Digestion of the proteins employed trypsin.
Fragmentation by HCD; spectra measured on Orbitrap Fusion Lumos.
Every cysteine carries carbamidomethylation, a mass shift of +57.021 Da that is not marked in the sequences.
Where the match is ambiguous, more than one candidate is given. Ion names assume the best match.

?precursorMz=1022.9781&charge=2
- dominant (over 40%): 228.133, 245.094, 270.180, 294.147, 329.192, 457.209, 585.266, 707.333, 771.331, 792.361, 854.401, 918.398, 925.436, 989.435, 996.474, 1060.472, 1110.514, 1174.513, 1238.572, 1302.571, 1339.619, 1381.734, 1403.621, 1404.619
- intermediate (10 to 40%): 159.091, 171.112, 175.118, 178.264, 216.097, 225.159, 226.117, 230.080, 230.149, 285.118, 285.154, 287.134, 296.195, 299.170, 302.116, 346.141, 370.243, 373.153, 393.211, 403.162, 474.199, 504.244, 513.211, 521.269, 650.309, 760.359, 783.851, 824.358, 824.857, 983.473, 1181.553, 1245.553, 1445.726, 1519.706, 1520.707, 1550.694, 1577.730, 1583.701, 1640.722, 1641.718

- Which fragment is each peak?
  [(294.147, "y2 +M[+15.9949]K"), (457.209, "y3 +Y"), (585.266, "y4 +Q"), (771.331, "y6 +GE"), (918.398, "y7 +F"), (989.435, "y8 +A"), (1060.472, "y9 +A"), (1174.513, "y10 +N"), (1245.553, "y11 +A"), (1302.571, "y12 +G"), (1403.621, "y13 +T"), (824.358, "y15++ +PM[+15.9949]"), (171.112, "b2 +IG"), (270.180, "b3 +V"), (230.149, "y2-CH4SO"), (393.211, "y3-CH4SO"), (521.269, "y4-CH4SO"), (650.309, "y5-CH4SO"), (707.333, "y6-CH4SO"), (854.401, "y7-CH4SO"), (925.436, "y8-CH4SO"), (996.474, "y9-CH4SO"), (1181.553, "y11-CH4SO"), (1238.572, "y12-CH4SO"), (1339.619, "y13-CH4SO"), (1583.701, "y15-CH4SO"), (792.361, "y15-CH4SO++"), (1640.722, "y16-CH4SO"), (1110.514, "b13-NH3"), (226.117, "int AGP"), (228.133, "int GVA"), (285.154, "int GVAG"), (302.116, "int GPM[+15.9949]"), (346.141, "int PM[+15.9949]T"), (373.153, "int AGPM[+15.9949]"), (403.162, "int GPM[+15.9949]T"), (474.199, "int PM[+15.9949]TGA"), (824.857, "y15++ isotope"), (1404.619, "y13 isotope"), (1641.718, "y16-CH4SO isotope")]

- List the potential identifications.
  1. IGVAGPM[+15.9949]TGANAAFGEQYM[+15.9949]K | confident, 99%

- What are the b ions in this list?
  b2 and b3.

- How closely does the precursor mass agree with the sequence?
  The error is +1.1 ppm, given a calculated m/z of 1022.9770.

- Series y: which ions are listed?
  y2, y3, y4, y6, y7, y8, y9, y10, y11, y12, y13 and y15.